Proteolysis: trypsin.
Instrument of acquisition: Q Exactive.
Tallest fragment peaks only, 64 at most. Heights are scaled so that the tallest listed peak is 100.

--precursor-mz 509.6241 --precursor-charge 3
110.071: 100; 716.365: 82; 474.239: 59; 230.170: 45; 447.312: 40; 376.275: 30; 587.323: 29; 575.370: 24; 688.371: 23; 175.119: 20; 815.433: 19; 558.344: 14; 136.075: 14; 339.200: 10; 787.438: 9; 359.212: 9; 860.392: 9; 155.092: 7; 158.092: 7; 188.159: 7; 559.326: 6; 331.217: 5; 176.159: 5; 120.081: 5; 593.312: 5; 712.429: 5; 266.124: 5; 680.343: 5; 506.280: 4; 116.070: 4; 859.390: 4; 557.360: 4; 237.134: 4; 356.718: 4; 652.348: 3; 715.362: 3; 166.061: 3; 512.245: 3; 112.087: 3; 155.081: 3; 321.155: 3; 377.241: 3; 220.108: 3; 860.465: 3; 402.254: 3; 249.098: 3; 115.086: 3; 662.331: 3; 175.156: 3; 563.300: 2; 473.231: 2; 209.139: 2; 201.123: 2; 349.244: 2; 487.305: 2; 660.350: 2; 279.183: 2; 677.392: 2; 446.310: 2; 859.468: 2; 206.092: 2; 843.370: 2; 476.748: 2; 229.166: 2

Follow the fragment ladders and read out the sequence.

The 3+ precursor at m/z 509.6241 corresponds to a neutral mass of 1525.850 Da.

y fragments, read from the C-terminus, starting with one water and one proton (19.018):
y1 376.275: +357.257 = K(+229.16)
y2 447.312: +71.037 = A
y3 575.370: +128.058 = Q
y4 712.429: +137.059 = H
The gap from the last y ion to the whole peptide (MH+) is 814.43, which corresponds to a stretch of undetermined residues

For the b series, read from the N-terminus and start from a proton (1.007):
b1 359.212: +358.205 = E with the terminal +229.16
b2 474.239: +115.027 = D
b3 587.323: +113.084 = L/I
b4 716.365: +129.042 = E
b5 815.433: +99.068 = V

The peptide in the match is (tmt)-EDLEVHQAK(tmt), at 1525.851 Da by calculation. The steps do not tell L from I, so the letters chosen there are not shown by the ladders.

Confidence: almost certain
Peak labels: 110.071 is imm H; 209.139 is int VH-CO; 230.170 is intact tag; 237.134 is int VH; 266.124 is int HQ; 331.217 is a1; 356.718 is y4²⁺; 359.212 is b1; 376.275 is y1; 447.312 is y2; 474.239 is b2; 476.748 is b6²⁺; 557.360 is y3-H2O; 558.344 is y3-NH3; 559.326 is a3; 575.370 is y3; 587.323 is b3; 688.371 is a4; 712.429 is y4; 716.365 is b4; 787.438 is a5; 815.433 is b5